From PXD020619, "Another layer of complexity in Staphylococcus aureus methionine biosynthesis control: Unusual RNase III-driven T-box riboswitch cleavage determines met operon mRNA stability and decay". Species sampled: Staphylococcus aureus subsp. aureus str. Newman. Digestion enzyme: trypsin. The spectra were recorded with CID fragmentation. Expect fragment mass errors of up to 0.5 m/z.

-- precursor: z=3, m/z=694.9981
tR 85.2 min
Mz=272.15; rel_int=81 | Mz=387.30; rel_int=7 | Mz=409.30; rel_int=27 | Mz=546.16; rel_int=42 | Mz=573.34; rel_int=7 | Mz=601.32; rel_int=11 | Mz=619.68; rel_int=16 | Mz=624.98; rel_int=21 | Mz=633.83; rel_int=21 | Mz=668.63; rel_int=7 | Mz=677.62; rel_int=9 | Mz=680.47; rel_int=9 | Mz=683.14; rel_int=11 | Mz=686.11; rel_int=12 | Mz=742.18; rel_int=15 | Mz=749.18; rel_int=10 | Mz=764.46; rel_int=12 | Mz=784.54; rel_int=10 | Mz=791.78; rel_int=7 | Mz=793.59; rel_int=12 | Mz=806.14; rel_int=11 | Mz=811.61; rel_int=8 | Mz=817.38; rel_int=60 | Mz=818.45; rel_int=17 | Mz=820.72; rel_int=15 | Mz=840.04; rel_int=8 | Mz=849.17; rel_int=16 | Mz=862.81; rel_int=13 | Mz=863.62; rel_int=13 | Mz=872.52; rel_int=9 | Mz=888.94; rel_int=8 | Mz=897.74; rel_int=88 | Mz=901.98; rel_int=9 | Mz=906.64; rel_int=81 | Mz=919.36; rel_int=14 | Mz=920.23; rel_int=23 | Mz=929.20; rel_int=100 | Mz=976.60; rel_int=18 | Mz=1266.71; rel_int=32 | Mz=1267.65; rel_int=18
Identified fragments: 929.20 (y16²⁺) | 897.74 (b16-H2O²⁺) | 272.15 (y2) | 906.64 (b16²⁺) | 817.38 (y7) | 546.16 (y10²⁺) | 1266.71 (b11) | 409.30 (y7²⁺) | 624.98 (b11-H2O²⁺) | 633.83 (b11²⁺) | 976.60 (b8-NH3 or y17-H2O²⁺) | 1267.65 (b11 isotope) | 818.45 (y7 isotope) | 849.17 (y15²⁺ or b15²⁺) | 619.68 (y16³⁺) | 820.72 (b14²⁺) | 742.18 (y13²⁺) | 764.46 (b6) | 601.32 (b5) | 840.04 (b15-H2O²⁺ or y15-H2O²⁺) | 811.61 (b14-H2O²⁺) | 573.34 (y5) | 791.78 (y14²⁺)
Sequences that fit:
- LIC[Carbamidomethyl]DVYKTDGTPFEGDPR, confident, 99%
Modifications: carbamidomethylation on C3
Monoisotopic mass: 2081.9728 Da
Intensity explained: 79%
Bonds covered: 9 of 17
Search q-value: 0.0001